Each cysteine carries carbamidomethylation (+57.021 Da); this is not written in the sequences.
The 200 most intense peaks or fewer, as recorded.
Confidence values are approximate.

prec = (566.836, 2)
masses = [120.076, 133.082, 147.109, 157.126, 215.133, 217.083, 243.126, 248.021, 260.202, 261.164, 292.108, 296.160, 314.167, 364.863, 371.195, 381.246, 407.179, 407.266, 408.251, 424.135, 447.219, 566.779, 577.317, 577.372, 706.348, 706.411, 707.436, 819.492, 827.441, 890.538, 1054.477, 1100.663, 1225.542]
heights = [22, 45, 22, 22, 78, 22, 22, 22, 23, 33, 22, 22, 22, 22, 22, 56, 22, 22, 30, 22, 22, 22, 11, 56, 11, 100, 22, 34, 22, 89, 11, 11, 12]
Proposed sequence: EIALEGLFLK (99%)
PTMs: none; Chemical formula: C54H89N11O15; Intensity explained: 39%; Cleavages seen: 6 of 9; Observed mass: 1131.657 Da
Ion assignments:
y2 260.202
y3 407.266
y5 577.372
y6 706.411
y7 819.492
y8 890.538
b3 314.167
b3-H2O 296.160
internal-ALEG 371.195

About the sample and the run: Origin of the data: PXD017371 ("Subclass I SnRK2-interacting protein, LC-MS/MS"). Species of origin: Arabidopsis thaliana. Subclass I SnRK2-GFP or GFP-only expressing Arabidopsis seedlings were treated with mannitol and immunoprecipitated with anti-GFP beads to find interacting proteins. Identified by LC-MS/MS, with GFP-only plants as the control for nonspecific binders. The sample: material: seedlings, GFP immunoprecipitate; extract: anti-GFP co-immunoprecipitation. Proteolysis was carried out with trypsin. Spectrometer: TripleTOF 5600.